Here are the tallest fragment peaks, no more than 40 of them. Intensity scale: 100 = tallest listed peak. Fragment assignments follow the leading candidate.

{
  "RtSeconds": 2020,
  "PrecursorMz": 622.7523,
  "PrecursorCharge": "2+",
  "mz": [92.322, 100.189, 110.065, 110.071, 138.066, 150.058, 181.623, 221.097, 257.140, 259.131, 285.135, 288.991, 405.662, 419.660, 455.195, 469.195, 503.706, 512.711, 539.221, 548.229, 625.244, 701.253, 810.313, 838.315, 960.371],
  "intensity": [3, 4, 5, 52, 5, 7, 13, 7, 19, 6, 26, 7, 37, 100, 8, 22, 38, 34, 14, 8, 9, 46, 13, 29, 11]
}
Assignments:
110.07	Imm-H
150.06	y1
221.10	y2
257.14	a2
285.14	b2
419.66	b7^2+
469.20	b8^2+
503.71	b9-18^2+
512.71	b9^2+
539.22	b10-18^2+
548.23	b10^2+
701.25	b6
810.31	a7
838.32	b7
960.37	y9
Ranking:
1. HFDEGDHVSAM (prob. 99%)
Modifications: none
Elemental formula: C52H73N15O19S
Calculated monoisotopic mass: 1243.4928 Da
Mass error: -2.2 ppm
Matched intensity: 82%
Backbone bonds with an ion: 6 of 10
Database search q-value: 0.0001
Precursor neutral mass: 1243.490 Da
Peptide ends: one end was not made by the enzyme
Residues the ladder does not order: H1-F2, D3-D6

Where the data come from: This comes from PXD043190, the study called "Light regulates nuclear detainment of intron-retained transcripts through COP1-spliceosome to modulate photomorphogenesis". Species of origin: Arabidopsis thaliana. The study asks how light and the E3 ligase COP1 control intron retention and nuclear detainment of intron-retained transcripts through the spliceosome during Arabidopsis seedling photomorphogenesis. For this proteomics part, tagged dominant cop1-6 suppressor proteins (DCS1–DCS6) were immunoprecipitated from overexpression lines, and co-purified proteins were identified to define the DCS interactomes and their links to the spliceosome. Sample conditions: genotype: DCS1 overexpression (YFP tag); treatment: immunoprecipitation bait DCS1 (YFP tag). The protein sample was treated with trypsin for digestion. Instrument: Orbitrap Fusion, HCD.